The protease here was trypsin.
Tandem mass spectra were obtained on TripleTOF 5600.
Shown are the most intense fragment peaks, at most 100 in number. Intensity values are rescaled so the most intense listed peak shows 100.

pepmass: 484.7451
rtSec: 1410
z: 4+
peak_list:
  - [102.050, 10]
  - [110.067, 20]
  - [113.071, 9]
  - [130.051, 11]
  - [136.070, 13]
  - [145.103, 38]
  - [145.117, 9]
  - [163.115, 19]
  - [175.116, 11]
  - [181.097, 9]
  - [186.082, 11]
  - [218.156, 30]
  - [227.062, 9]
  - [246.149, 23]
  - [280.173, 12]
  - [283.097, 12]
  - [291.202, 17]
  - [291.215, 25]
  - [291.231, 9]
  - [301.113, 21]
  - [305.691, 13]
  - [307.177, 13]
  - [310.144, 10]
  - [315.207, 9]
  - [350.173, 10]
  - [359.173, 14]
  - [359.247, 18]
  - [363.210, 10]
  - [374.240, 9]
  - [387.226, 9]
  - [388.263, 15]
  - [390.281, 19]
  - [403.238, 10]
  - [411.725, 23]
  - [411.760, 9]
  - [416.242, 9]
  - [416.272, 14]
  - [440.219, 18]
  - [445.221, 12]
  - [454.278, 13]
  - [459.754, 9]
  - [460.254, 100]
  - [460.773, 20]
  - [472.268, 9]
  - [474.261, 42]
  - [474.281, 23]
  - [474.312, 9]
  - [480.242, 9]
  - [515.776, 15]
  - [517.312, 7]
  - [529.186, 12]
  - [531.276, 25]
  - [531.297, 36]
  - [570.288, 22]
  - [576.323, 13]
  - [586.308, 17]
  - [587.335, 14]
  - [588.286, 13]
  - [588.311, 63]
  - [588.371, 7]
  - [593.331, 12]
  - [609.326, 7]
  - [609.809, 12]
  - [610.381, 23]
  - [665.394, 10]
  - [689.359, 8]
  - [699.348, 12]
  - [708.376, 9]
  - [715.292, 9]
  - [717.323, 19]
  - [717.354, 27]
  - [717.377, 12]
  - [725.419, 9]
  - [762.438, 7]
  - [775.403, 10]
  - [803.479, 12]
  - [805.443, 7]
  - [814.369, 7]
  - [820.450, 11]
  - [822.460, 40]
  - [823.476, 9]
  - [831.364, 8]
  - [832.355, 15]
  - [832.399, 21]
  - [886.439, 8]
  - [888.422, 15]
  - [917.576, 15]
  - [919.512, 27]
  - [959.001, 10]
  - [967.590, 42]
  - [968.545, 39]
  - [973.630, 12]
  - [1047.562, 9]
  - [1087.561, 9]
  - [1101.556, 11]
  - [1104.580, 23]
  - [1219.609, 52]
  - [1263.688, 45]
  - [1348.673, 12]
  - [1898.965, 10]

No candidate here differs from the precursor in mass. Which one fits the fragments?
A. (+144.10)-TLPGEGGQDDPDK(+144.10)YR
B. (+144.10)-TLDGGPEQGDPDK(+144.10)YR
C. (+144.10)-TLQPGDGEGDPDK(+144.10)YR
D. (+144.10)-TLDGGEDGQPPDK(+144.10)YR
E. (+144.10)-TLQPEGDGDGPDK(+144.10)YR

Answer: D
Count the b and y ions that match: 8 for A, 12 for B, 8 for C, 19 for D and 8 for E.

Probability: 99%
Peak labels: 175.116: y_1, 301.113: int. DGQ, 305.691: y_3 2+, 307.177: y_6 3+, 359.247: b_2, 363.210: y_4 2+, 411.725: y_5 2+, 460.254: y_6 2+, 474.261: b_3, 480.242: precursor-H2O 4+, 515.776: y_7-NH3 2+, 531.297: b_4, 588.311: b_5, 610.381: y_3, 689.359: a_6, 699.348: b_6-H2O, 708.376: y_4-NH3, 717.354: b_6, 725.419: y_4, 805.443: y_5-NH3, 814.369: b_7-H2O, 822.460: y_5, 919.512: y_6, 1047.562: y_7, 1087.561: y_8-NH3, 1104.580: y_8, 1219.609: y_9, 1348.673: y_10